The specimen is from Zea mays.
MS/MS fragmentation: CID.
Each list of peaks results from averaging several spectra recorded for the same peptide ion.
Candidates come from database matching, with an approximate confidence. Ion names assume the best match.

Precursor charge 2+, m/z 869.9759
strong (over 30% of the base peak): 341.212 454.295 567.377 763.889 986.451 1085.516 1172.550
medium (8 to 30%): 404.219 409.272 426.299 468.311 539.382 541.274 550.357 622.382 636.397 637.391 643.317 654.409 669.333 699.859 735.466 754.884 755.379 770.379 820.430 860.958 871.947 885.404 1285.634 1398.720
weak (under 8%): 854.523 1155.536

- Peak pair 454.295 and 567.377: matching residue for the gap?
  The two peaks differ by 113.082; this matches leucine or isoleucine (L/I), residue mass 113.084.

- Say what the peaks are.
  * 341.212 = b3+
* 404.219 = y3+
* 426.299 = a4+
* 454.295 = b4+
* 468.311 = LQLI internal
* 539.382 = a5+
* 541.274 = y4+
* 550.357 = b5-NH3+
* 567.377 = b5+
* 636.397 = b6-H2O+
* 637.391 = b6-H2O+ iso1
* 643.317 = y12++
* 654.409 = b6+
* 669.333 = y6+
* 699.859 = y13++
* 735.466 = b7-H2O+
* 754.884 = y14-H2O++
* 755.379 = y14-NH3++
* 763.889 = y14++
* 770.379 = y7+
* 820.430 = y15++
* 854.523 = b8+
* 860.958 = p-H2O++
* 885.404 = y8+
* 986.451 = y9+
* 1085.516 = y10+
* 1172.550 = y11+
* 1285.634 = y12+
* 1398.720 = y13+

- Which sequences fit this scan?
  VLQLISVTDTGAHTQR (99%)

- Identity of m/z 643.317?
  m/z 643.317: y12++, the last 12 residues (ISVTDTGAHTQR), charge 2+.

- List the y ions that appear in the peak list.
  y3, y4, y6, y7, y8, y9, y10, y11, y12, y13, y14 and y15.